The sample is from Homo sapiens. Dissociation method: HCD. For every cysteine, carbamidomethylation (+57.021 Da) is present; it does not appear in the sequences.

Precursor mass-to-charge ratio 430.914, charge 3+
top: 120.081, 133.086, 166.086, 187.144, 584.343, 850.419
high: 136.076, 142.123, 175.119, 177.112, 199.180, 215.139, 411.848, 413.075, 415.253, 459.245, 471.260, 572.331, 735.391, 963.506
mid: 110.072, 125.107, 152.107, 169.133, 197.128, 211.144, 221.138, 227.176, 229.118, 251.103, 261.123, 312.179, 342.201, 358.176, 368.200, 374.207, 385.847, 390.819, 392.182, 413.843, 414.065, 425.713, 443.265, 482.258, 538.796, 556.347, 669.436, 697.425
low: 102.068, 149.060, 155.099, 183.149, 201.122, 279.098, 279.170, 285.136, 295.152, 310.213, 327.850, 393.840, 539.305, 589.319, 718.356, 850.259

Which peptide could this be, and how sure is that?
{"LTLLDYLFHR": "confident"}

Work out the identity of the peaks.
ion	m/z
Imm-H	110.072
Imm-F	120.081
Imm-Y	136.076
y1	175.119
a2	187.144
b2-H2O	197.128
int. LL-CO	199.180
int. LD-CO	201.122
b2	215.139
int. LL	227.176
int. LD	229.118
int. DY-CO	251.103
int. DY	279.098
int. FH	285.136
y2-NH3	295.152
b3-H2O	310.213
y2	312.179
int. LLD	342.201
y5++	368.200
int. LDY	392.182
y6++	425.713
y3	459.245
y7++	482.258
y8++	538.796
y4	572.331
y9++	589.319
y5-NH3	718.356
y5	735.391
y6	850.419
y7	963.506